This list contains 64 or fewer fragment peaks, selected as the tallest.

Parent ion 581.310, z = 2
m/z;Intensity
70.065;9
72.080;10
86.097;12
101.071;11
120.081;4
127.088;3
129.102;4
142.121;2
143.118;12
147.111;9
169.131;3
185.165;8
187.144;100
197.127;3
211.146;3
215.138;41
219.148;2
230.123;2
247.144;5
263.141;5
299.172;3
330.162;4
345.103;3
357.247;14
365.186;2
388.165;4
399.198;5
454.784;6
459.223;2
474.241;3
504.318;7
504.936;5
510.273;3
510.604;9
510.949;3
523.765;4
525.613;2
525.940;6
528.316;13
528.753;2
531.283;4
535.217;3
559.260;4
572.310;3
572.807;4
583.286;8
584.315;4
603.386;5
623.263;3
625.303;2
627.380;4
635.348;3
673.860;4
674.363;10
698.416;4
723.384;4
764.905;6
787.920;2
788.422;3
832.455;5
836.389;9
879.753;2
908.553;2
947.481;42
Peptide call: TIDNDVFPIK, high
Modifications: none | Theoretical neutral mass: 1160.6077 Da | Share of listed intensity explained: 60% | Backbone bonds with an ion: 6 of 9 | Protein match: Pyrophosphate--fructose 6-phosphate 1-phosphotransferase (pfp, G4STG9) | Precursor neutral mass: 1160.605 Da
Fragment assignments: y1 +K at 147.111, y3 +PI at 357.247, y4 +F at 504.318, y5 +V at 603.386, y7 +ND at 832.455, y8 +D at 947.481, y8++ at 474.241, b2 +TI at 215.138, b3 +D at 330.162, y1-H2O at 129.102, b2-H2O at 197.127, a2 at 187.144, p-H2O++ at 572.310, p-NH3++ at 572.807, VF-CO internal at 219.148, VF internal at 247.144, DND internal at 345.103, DVFP internal at 459.223, immonium P at 70.065, immonium V at 72.080, immonium L/I at 86.097, immonium F at 120.081

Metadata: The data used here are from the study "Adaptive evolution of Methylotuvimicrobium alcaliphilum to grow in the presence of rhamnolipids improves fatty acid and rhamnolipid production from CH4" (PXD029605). Organism of origin: Methylotuvimicrobium alcaliphilum 20Z. Experimental condition: material: cells; medium: Pi medium with methane. The proteins were cleaved with trypsin. Data acquired on 6550 iFunnel Q-TOF LC/MS.